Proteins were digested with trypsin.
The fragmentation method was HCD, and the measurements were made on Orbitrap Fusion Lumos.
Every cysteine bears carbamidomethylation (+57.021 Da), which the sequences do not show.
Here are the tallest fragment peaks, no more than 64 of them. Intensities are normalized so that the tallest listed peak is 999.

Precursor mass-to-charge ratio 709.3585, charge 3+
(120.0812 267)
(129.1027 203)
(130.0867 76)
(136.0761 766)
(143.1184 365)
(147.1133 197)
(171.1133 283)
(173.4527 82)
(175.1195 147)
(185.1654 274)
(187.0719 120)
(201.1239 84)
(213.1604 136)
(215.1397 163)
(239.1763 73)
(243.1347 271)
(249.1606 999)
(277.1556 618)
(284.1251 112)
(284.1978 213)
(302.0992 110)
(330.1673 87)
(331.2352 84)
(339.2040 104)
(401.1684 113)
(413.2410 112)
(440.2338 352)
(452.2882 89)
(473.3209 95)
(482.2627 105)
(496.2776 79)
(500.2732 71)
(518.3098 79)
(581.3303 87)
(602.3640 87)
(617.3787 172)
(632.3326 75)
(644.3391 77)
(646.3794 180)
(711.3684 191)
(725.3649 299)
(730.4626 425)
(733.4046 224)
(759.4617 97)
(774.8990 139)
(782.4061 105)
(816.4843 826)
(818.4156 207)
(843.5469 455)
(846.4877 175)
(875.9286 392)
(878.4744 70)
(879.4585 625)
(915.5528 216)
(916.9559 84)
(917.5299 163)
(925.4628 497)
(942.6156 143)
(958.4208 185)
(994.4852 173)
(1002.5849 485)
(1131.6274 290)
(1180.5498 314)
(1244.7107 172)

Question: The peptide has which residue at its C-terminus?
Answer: R, that is, arginine.

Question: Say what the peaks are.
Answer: a2 249.1606, imm Y 136.0761, b2 277.1556, y17++ 925.4628, y16++ 875.9286, y13++ 725.3649, y6 733.4046, y15++ 818.4156, y7 846.4877, y8 917.5299, y1 175.1195, y14++ 774.8990, y4 473.3209, y5 602.3640, y17-NH3++ 916.9559, y11++ 632.3326

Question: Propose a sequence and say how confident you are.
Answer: YLVDSVGETNMAIMEGIKR (confidence 99%)
Probably mixed in: AVLESVGITDVLAK, charge 2, m/z 707.91; its peaks: y1 147.1133, b2 171.1133, b3 284.1978, y3 331.2352, b4 413.2410, b5 500.2732, y6 646.3794, y7 759.4617, y8 816.4843, y9 915.5528, y10 1002.5849, y11 1131.6274, y12 1244.7107